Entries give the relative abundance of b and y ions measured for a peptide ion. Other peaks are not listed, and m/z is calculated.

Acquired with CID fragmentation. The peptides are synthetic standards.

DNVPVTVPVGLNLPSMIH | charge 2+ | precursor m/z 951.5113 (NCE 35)
269.161 4 y(2)
329.146 15 b(3)
400.201 13 y(3)
426.198 9 b(4)
487.233 6 y(4)
491.263 3 y(9) 2+
525.267 21 b(5)
584.286 77 y(5)
589.324 21 y(11) 2+
626.314 32 b(6)
689.382 29 y(13) 2+
697.370 68 y(6)
725.383 381 b(7)
787.442 595 y(15) 2+
811.413 76 y(7)
822.436 53 b(8)
836.976 58 y(16) 2+
921.504 113 b(9)
924.497 96 y(8)
978.525 8 b(10)
981.519 47 y(9)
1080.587 22 y(10)
1091.609 29 b(11)
1177.640 999 y(11)
1205.652 29 b(12)
1276.708 64 y(12)
1318.737 56 b(13)
1377.756 65 y(13)
1415.789 9 b(14)
1476.824 13 y(14)
1502.821 1 b(15)
1573.877 50 y(15)
1633.862 1 b(16)
1746.946 20 b(17)

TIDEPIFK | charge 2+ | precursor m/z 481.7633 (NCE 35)
147.113 3 y(1)
215.139 213 b(2)
294.181 10 y(2)
317.184 1 y(5) 2+
330.166 18 b(3)
374.697 1 y(6) 2+
407.265 1 y(3)
431.239 16 y(7) 2+
459.209 16 b(4)
504.318 31 y(4)
556.261 10 b(5)
633.361 33 y(5)
669.345 14 b(6)
748.388 999 y(6)
816.414 10 b(7)
861.472 7 y(7)

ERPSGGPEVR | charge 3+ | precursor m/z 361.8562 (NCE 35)
175.119 48 y(1)
202.119 6 y(3) 2+
235.622 19 b(4) 2+
250.645 999 y(4) 2+
274.187 128 y(2)
279.156 249 y(5) 2+
286.151 10 b(2)
292.643 83 b(6) 2+
307.666 38 y(6) 2+
341.169 38 b(7) 2+
351.182 29 y(7) 2+
383.204 21 b(3)
399.709 80 y(8) 2+
403.230 124 y(3)
405.691 22 b(8) 2+
455.225 20 b(9) 2+
470.236 22 b(4)
477.759 8 y(9) 2+
500.283 360 y(4)
527.257 34 b(5)
557.304 17 y(5)
584.279 80 b(6)
614.326 1 y(6)

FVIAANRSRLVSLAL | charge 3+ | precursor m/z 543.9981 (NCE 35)
203.139 20 y(2)
247.144 32 b(2)
316.223 3 y(3)
360.228 13 b(3)
386.258 1 y(7) 2+
386.727 2 b(7) 2+
403.255 13 y(4)
429.774 2 y(8) 2+
430.243 2 b(8) 2+
431.265 7 b(4)
502.302 4 b(5)
507.825 1 y(9) 2+
508.293 7 b(9) 2+
564.835 4 b(10) 2+
564.846 4 y(10) 2+
600.365 15 y(11) 2+
614.370 63 b(11) 2+
615.408 13 y(6)
616.345 4 b(6)
635.883 54 y(12) 2+
657.886 18 b(12) 2+
692.425 327 y(13) 2+
714.428 282 b(13) 2+
741.959 9 y(14) 2+
749.946 999 b(14) 2+
771.509 1 y(7)
772.446 1 b(7)
858.541 3 y(8)
859.478 1 b(8)
1014.642 1 y(9)
1015.580 1 b(9)
1199.722 1 y(11)

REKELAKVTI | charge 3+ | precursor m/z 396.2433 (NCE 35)
132.102 112 y(1)
143.579 1 b(2) 2+
207.627 7 b(3) 2+
233.150 93 y(2)
266.179 8 y(5) 2+
272.148 161 b(4) 2+
286.151 95 b(2)
322.721 75 y(6) 2+
328.690 245 b(5) 2+
332.218 34 y(3)
364.208 44 b(6) 2+
387.242 26 y(7) 2+
414.246 301 b(3)
428.256 112 b(7) 2+
451.289 24 y(8) 2+
460.313 109 y(4)
477.790 296 b(8) 2+
528.314 999 b(9) 2+
531.350 275 y(5)
543.289 96 b(4)
644.434 130 y(6)
656.373 7 b(5)
727.410 17 b(6)
773.477 13 y(7)
855.505 8 b(7)
954.573 1 b(8)
1030.614 1 y(9)

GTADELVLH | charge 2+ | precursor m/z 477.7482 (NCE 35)
156.077 208 y(1)
159.076 177 b(2)
230.114 23 b(3)
241.160 1 y(4) 2+
269.161 330 y(2)
305.682 5 y(5) 2+
345.140 178 b(4)
363.195 8 y(6) 2+
368.229 769 y(3)
398.714 360 y(7) 2+
449.237 84 y(8) 2+
481.313 26 y(4)
587.267 303 b(6)
610.356 344 y(5)
686.336 158 b(7)
725.383 608 y(6)
796.420 999 y(7)
799.420 113 b(8)

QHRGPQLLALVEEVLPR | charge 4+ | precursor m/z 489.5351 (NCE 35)
175.119 20 y(1)
193.132 9 y(3) 2+
235.458 2 b(6) 3+
266.125 3 b(2)
272.172 380 y(2)
273.152 61 b(7) 3+
288.654 5 b(5) 2+
307.187 65 y(5) 2+
310.847 1 b(8) 3+
334.526 3 b(9) 3+
352.683 6 b(6) 2+
371.708 204 y(6) 2+
372.221 204 b(10) 3+
385.256 582 y(3)
405.244 269 b(11) 3+
421.243 55 y(7) 2+
448.258 341 b(12) 3+
477.785 11 y(8) 2+
479.247 10 b(4)
484.324 331 y(4)
501.286 43 b(9) 2+
513.303 6 y(9) 2+
524.295 826 b(14) 3+
557.828 644 b(10) 2+
561.990 237 b(15) 3+
564.005 5 y(15) 3+
594.340 10 b(16) 3+
607.362 999 b(11) 2+
609.691 30 y(16) 3+
613.367 252 y(5)
626.387 9 y(11) 2+
671.883 502 b(12) 2+
690.417 3 y(12) 2+
736.404 611 b(13) 2+
738.943 8 y(13) 2+
742.409 93 y(6)
767.454 1 y(14) 2+
785.939 110 b(14) 2+
841.478 2 y(7)
845.504 1 y(15) 2+
930.527 1 b(8)
1114.648 1 b(10)

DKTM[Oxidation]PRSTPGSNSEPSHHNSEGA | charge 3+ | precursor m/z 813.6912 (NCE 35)
363.151 42 y(4)
373.187 22 b(6) 2+
468.202 169 y(9) 2+
477.194 104 y(5)
492.212 15 b(4)
515.753 46 b(9) 2+
532.723 38 y(10) 2+
544.264 22 b(10) 2+
576.239 37 y(11) 2+
587.780 43 b(11) 2+
589.265 18 b(5)
614.253 211 y(6)
676.777 81 y(13) 2+
688.317 197 b(13) 2+
705.287 50 y(14) 2+
745.366 108 b(6)
751.312 165 y(7)
752.838 807 b(14) 2+
753.814 518 y(15) 2+
804.338 141 y(16) 2+
838.344 108 y(8)
844.881 49 b(16) 2+
913.410 310 b(17) 2+
933.446 91 b(8)
935.397 999 y(9)
974.431 191 y(19) 2+
1064.439 52 y(10)
1082.477 52 b(20) 2+
1087.520 17 b(10)
1098.472 249 y(21) 2+
1151.471 82 y(11)
1174.552 38 b(11)
1265.514 27 y(12)
1288.595 23 b(12)
1504.670 99 b(14)

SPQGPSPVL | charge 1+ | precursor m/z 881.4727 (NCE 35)
313.151 13 b(3)
328.223 210 y(3)
370.172 40 b(4)
415.255 34 y(4)
467.225 38 b(5)
512.308 223 y(5)
554.257 188 b(6)
569.329 452 y(6)
651.310 26 b(7)
697.388 343 y(7)
750.378 999 b(8)
794.441 130 y(8)

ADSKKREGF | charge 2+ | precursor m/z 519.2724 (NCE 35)
166.086 8 y(1)
187.071 9 b(2)
223.108 6 y(2)
274.103 3 b(3)
343.701 24 b(6) 2+
382.724 35 y(6) 2+
408.222 45 b(7) 2+
426.240 999 y(7) 2+
436.733 59 b(8) 2+
483.754 34 y(8) 2+
508.251 68 y(4)
530.293 3 b(5)
636.346 156 y(5)
686.394 9 b(6)
764.441 19 y(6)
851.473 8 y(7)
872.458 5 b(8)

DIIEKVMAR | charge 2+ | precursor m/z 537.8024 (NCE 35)
175.119 154 y(1)
229.118 266 b(2)
246.156 56 y(2)
300.174 26 b(5) 2+
302.684 97 y(5) 2+
342.202 142 b(3)
349.708 10 b(6) 2+
367.205 59 y(6) 2+
377.197 308 y(3)
415.228 17 b(7) 2+
423.747 999 y(7) 2+
471.245 187 b(4)
476.265 562 y(4)
480.289 459 y(8) 2+
599.340 27 b(5)
604.360 550 y(5)
698.408 113 b(6)
733.403 706 y(6)
829.449 54 b(7)
846.487 345 y(7)
900.486 142 b(8)
959.571 2 y(8)

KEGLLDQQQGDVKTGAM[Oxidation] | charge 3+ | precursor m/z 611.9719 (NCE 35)
214.629 2 b(4) 2+
237.090 12 y(2)
258.145 32 b(2)
262.131 4 y(5) 2+
271.171 2 b(5) 2+
294.112 16 y(3)
311.665 16 y(6) 2+
315.166 6 b(3)
328.684 6 b(6) 2+
369.179 16 y(7) 2+
392.714 51 b(7) 2+
395.159 111 y(4)
397.689 12 y(8) 2+
428.250 139 b(4)
456.743 151 b(8) 2+
461.719 120 y(9) 2+
520.772 325 b(9) 2+
523.254 357 y(5)
525.748 94 y(10) 2+
541.334 360 b(5)
549.283 114 b(10) 2+
589.777 160 y(11) 2+
606.796 10 b(11) 2+
622.323 294 y(6)
647.291 235 y(12) 2+
656.331 359 b(12) 2+
656.361 359 b(6)
703.833 149 y(13) 2+
720.378 80 b(13) 2+
737.350 265 y(7)
760.375 19 y(14) 2+
770.902 60 b(14) 2+
784.420 217 b(7)
788.885 65 y(15) 2+
794.371 999 y(8)
799.413 73 b(15) 2+
834.931 368 b(16) 2+
853.407 23 y(16) 2+
912.479 271 b(8)
922.430 138 y(9)
1040.537 18 b(9)
1050.488 6 y(10)
1097.559 7 b(10)
1178.547 1 y(11)
1212.585 7 b(11)
1293.574 1 y(12)
1311.654 15 b(12)